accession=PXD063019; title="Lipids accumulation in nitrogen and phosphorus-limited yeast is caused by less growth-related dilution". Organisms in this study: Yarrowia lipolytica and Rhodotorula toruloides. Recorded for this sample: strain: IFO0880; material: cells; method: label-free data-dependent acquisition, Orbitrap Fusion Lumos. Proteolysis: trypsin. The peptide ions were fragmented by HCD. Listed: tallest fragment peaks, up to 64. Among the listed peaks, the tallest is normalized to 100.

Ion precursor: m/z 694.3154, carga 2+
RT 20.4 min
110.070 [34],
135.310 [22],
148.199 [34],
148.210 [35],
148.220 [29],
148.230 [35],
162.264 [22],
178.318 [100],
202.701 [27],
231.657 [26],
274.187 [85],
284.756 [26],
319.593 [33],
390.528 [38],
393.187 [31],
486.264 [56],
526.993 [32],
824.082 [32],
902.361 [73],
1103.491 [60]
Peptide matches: {"HFEQASSDPDVR": "90%"}
Molecular formula: C58H86N18O22
Error: -0.1 ppm
Intensity explained: 37%
Order not fixed by the main ion series: H1-F2, E3-D8, P9-D10, V11-R12
Identified fragments: imm H (110.070); y2 (274.187); y4 (486.264); b8 (902.361); y10 (1103.491)